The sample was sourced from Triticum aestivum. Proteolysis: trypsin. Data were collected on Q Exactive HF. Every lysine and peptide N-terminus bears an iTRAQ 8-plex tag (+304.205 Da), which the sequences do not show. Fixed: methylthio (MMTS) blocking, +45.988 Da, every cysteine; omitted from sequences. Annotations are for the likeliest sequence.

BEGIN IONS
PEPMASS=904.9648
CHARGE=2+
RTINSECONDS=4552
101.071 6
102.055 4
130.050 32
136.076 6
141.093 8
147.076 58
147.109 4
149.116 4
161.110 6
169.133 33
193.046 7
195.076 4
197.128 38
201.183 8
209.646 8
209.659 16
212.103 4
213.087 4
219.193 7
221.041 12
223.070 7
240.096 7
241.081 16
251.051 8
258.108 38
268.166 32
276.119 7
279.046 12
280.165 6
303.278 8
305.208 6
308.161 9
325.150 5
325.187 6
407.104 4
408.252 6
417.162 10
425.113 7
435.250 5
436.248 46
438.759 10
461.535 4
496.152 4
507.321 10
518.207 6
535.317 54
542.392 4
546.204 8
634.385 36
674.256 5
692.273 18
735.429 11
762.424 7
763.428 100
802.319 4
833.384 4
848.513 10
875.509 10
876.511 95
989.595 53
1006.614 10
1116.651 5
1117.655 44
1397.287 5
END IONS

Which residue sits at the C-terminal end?
Residue: glutamine (Q).

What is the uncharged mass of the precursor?
1807.915 Da; that is (m/z − 1.00728) times 2.

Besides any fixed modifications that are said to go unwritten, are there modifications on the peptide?
No modification to report.

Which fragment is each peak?
147.076 (y1), 276.119 (y2), 425.113 (y3), 496.152 (y4), 692.273 (y6), 436.248 (b1), 535.317 (b2), 634.385 (b3), 763.428 (b4), 876.511 (b5), 989.595 (b6), 1117.655 (b7), 130.050 (y1-NH3), 258.108 (y2-H2O), 407.104 (y3-H2O), 674.256 (y6-H2O), 802.319 (y7-H2O), 408.252 (a1), 507.321 (a2), 735.429 (a4), 848.513 (a5), 169.133 (int(PV-CO)), 193.046 (int(AC-CO)), 197.128 (int(PV)), 221.041 (int(AC)), 251.051 (int(CE-CO)), 268.166 (int(PVA)), 279.046 (int(CE)), 325.187 (int(QPV)), 417.162 (int(PVAC)), 546.204 (int(PVACE)), 101.071 (Q immonium), 102.055 (E immonium), 305.208 (cleaved tag)

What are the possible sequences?
MVVELIQPVACEQ
Probability: 0.99